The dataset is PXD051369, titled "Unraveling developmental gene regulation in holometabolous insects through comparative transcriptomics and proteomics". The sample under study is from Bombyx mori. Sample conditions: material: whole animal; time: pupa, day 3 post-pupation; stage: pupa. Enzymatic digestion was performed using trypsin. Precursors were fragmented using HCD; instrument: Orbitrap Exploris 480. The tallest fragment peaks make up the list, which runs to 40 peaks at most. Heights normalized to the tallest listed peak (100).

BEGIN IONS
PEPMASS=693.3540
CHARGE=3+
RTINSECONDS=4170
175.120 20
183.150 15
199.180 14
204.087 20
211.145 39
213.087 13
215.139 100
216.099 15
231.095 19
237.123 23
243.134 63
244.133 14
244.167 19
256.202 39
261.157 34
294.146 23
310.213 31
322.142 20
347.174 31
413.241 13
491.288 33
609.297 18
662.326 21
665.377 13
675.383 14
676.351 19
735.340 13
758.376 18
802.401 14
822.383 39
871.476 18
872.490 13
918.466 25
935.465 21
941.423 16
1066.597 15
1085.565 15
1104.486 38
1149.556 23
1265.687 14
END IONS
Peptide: IETETNLKDVLSNM(ox)NVNK (90%)
PTMs: oxidation on M14
Precursor error: +1.9 ppm
Intensity explained: 36%
Cleavages seen: 6 of 17
Stretches of unproven order: I1-E2, T3-K8, D9-V10, N13-V16, N17-K18
Fragment ions: 215.139 (a2) | 243.134 (b2) | 822.383 (y7) | 261.157 (y2) | 918.466 (y16++) | 1149.556 (y10) | 935.465 (y8) | 1085.565 (y10-CH4SO) | 244.133 (y2-NH3) | 735.340 (y6)